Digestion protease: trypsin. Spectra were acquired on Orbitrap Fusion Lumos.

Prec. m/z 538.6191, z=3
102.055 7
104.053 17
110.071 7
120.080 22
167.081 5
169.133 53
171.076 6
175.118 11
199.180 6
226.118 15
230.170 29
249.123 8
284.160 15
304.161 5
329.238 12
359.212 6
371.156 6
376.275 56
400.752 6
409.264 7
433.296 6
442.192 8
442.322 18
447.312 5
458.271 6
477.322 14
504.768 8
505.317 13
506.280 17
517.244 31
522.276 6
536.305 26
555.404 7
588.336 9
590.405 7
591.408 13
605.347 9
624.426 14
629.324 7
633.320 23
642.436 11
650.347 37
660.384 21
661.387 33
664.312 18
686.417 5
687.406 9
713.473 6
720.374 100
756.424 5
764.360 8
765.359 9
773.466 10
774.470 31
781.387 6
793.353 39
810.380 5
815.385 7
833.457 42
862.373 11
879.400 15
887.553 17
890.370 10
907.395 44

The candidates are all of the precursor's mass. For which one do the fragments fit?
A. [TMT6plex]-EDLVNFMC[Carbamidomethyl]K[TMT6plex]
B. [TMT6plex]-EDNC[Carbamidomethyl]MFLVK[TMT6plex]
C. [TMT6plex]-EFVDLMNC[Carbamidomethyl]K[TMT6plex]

Selected: C, [TMT6plex]-EFVDLMNC[Carbamidomethyl]K[TMT6plex]. Ion matches (b and y): 3 for A, 2 for B and 9 for C.

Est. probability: 99%
Assigned peaks: b4 (720.374), y1 (376.275), b5 (833.457), y3 (650.347), tag ion (230.170), y2 (536.305), y3-NH3 (633.320), Imm-F (120.080), Imm-M (104.053), b2 (506.280), b3 (605.347), y4-NH3 (764.360), Imm-E (102.055), y4 (781.387), b1 (359.212)
Likely also present: [TMT6plex]-IMNVIGEPIDER/3 at m/z 538.96, with y1 (175.118), y2 (304.161), b3 (588.336), y5 (629.324), b4 (687.406), y7 (815.385)